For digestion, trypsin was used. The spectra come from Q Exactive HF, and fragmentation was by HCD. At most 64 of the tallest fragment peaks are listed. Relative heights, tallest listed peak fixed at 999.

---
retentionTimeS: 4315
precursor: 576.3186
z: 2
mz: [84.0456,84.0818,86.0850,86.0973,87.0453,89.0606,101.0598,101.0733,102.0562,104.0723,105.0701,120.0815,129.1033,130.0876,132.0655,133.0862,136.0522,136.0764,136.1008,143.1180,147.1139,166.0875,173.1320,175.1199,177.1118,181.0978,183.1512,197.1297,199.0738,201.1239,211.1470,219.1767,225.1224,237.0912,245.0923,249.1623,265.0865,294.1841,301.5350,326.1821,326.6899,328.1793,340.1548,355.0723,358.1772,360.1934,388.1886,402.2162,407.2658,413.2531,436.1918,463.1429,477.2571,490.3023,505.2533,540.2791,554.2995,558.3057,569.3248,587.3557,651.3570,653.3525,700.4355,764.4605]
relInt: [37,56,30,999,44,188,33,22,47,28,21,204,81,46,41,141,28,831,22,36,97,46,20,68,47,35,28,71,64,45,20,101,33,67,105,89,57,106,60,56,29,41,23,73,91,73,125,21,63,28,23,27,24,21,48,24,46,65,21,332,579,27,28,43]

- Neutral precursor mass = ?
  1150.623 Da; that is (m/z − 1.00728) times 2.

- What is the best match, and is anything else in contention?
  [-17.0265]-QLYLPM[+15.9949]LFK
Est. probability: 99%

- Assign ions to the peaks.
  86.0973 (immonium L/I); 136.0764 (immonium Y); 651.3570 (y5); 587.3557 (y5-CH4SO); 120.0815 (immonium F); 388.1886 (b3); 294.1841 (y2); 147.1139 (y1); 129.1033 (y1-H2O); 360.1934 (a3); 197.1297 (a2); 407.2658 (y3); 84.0818 (immonium K-NH3); 326.1821 (y5 2+); 505.2533 (internal-PM[+15.9949]LF); 554.2995 (y4); 130.0876 (y1-NH3); 84.0456 (a1); 225.1224 (b2); 183.1512 (internal-LP-CO); 490.3023 (y4-CH4SO); 211.1470 (internal-LP)